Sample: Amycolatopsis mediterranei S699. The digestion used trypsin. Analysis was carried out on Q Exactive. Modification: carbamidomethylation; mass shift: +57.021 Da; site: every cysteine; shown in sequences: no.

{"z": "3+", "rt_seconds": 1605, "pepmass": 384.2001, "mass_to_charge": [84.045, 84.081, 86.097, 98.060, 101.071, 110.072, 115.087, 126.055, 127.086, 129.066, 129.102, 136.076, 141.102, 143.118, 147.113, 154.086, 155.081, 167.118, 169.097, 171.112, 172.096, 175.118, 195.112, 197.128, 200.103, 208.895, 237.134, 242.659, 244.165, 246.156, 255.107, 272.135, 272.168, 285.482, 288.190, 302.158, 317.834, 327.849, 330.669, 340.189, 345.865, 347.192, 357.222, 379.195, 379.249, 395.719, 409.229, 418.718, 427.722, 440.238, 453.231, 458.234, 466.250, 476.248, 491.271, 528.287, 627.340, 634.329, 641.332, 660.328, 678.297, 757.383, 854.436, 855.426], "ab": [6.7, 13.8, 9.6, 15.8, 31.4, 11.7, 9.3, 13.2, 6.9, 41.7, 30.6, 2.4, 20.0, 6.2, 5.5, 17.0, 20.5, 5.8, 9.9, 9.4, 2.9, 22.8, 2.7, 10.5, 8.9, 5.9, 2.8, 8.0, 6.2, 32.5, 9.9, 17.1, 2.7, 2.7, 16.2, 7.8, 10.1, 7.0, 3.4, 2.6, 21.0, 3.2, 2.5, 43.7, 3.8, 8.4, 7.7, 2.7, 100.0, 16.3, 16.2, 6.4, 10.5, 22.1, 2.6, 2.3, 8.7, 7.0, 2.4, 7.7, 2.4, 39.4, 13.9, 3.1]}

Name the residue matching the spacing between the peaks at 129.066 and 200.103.
A gap of 71.037 fits alanine (A), residue mass 71.037.

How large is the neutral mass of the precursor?
Computed: 1149.578 Da. Method: (m/z − 1.00728) × 3.

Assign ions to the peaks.
| m/z | ion |
|---|---|
| 101.071 | a(2) |
| 110.072 | H immonium |
| 127.086 | internal PG-CO |
| 129.066 | b(2) |
| 141.102 | internal AP-CO |
| 155.081 | internal PG |
| 167.118 | internal PP-CO |
| 169.097 | internal AP |
| 175.118 | y(1) |
| 195.112 | internal PP |
| 200.103 | b(3) |
| 302.158 | y(5)²⁺ |
| 317.834 | y(9)³⁺ |
| 330.669 | y(6)²⁺ |
| 379.195 | y(7)²⁺ |
| 409.229 | y(3) |
| 427.722 | y(8)²⁺ |
| 466.250 | y(4) |
| 476.248 | y(9)²⁺ |
| 660.328 | y(6) |
| 757.383 | y(7) |
| 854.436 | y(8) |

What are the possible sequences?
* GAAPPPGHGPHR | high